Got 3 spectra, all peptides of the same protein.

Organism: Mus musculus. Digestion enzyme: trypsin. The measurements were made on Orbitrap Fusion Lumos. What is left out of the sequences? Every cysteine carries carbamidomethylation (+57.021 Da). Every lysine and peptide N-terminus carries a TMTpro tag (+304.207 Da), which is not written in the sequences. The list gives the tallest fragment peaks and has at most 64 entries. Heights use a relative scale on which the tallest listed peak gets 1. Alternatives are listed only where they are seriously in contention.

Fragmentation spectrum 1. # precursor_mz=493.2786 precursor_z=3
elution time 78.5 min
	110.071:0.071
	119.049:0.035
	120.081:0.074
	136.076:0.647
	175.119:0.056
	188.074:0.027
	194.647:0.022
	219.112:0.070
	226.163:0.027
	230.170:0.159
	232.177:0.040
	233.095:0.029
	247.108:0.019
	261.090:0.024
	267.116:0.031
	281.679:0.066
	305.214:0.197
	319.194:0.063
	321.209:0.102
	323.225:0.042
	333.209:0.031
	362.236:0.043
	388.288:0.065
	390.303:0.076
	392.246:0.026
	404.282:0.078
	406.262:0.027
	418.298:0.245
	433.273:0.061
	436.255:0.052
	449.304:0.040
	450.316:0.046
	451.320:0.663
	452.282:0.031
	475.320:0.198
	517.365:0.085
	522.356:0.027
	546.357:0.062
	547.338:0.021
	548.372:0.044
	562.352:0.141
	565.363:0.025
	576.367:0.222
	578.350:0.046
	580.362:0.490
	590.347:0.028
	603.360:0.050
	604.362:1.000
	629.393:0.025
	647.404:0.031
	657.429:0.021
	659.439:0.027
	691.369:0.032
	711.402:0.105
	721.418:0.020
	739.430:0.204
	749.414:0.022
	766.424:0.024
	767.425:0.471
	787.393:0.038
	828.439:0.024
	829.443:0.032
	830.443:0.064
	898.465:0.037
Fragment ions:
451.32: y1 +K
226.16: y1++
580.36: y2 +E
711.40: y3 +M
418.30: b1 +L
475.32: b2 +G
604.36: b3 +E
767.43: b4 +Y
898.47: b5 +M
562.35: y2-H2O
281.68: y2-H2O++
749.41: b4-H2O
390.30: a1
576.37: a3
739.43: a4
233.10: internal ME-CO
261.09: internal ME
136.08: imm Y
305.21: whole tag
Best hit: LGEYMEK 0.95

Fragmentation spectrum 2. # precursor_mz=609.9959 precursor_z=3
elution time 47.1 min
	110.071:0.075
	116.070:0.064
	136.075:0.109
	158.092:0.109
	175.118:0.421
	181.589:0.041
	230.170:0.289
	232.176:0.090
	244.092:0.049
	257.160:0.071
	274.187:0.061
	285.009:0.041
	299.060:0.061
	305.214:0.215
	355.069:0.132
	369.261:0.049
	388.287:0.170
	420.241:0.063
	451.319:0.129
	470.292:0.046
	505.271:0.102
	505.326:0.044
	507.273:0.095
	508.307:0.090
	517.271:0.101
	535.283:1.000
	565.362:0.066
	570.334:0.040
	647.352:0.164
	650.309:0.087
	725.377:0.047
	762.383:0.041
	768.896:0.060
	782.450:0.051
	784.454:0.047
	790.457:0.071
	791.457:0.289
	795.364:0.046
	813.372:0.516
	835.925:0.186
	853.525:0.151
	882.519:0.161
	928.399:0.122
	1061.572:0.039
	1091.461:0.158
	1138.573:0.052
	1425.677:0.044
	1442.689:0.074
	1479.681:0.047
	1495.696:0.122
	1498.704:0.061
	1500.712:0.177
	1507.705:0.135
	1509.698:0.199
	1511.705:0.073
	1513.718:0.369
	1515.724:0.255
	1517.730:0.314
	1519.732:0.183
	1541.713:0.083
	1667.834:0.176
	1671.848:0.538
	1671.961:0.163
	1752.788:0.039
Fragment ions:
175.12: y1 +R
274.19: y2 +V
535.28: y5 +SSS
650.31: y6 +D
813.37: y7 +Y
928.40: y8 +D
1091.46: y9 +Y
369.26: b1++ +K
508.31: b3++ +YD
647.35: b5++ +YD
158.09: y1-NH3
257.16: y2-NH3
517.27: y5-H2O
795.36: y7-H2O
725.38: b7-H2O++
768.90: b8-H2O++
136.08: imm Y
305.21: whole tag
Best hit: KYDYDSSSVR 0.99

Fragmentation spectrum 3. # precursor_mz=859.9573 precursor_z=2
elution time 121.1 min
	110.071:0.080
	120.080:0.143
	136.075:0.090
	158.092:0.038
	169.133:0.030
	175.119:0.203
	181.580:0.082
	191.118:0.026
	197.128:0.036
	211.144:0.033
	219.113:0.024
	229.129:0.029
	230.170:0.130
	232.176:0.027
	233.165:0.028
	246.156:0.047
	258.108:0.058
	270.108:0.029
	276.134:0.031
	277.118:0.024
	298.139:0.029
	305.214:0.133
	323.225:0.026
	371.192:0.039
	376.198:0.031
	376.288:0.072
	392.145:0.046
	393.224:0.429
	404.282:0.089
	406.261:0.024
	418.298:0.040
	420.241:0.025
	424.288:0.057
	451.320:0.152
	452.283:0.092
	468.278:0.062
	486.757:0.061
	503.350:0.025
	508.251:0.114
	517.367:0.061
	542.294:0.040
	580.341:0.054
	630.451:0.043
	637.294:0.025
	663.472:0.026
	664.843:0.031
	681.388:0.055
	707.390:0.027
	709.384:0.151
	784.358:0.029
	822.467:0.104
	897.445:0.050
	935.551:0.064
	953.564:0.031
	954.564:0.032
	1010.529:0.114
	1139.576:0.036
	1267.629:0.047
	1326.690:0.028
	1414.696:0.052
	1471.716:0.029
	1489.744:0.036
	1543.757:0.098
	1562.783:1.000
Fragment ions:
175.12: y1 +R
246.16: y2 +A
393.22: y3 +F
508.25: y4 +D
637.29: y5 +E
784.36: y6 +F
897.45: y7 +I
1010.53: y8 +L
1139.58: y9 +E
1267.63: y10 +Q
452.28: b1 +F
580.34: b2 +Q
709.38: b3 +E
822.47: b4 +L
935.55: b5 +I
1326.69: b8 +FED
158.09: y1-NH3
229.13: y2-NH3
376.20: y3-NH3
424.29: a1
681.39: a3
371.19: internal QEL
392.15: internal FED
120.08: imm F
305.21: whole tag
Best hit: FQELIFEDFAR 0.99

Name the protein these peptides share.
Protein Niban 2 (Niban2, Q8R1F1).

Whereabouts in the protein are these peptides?
LGEYMEK (385-391), KYDYDSSSVR (479-488), FQELIFEDFAR (519-529).

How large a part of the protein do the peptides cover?
28/749 residues (4%).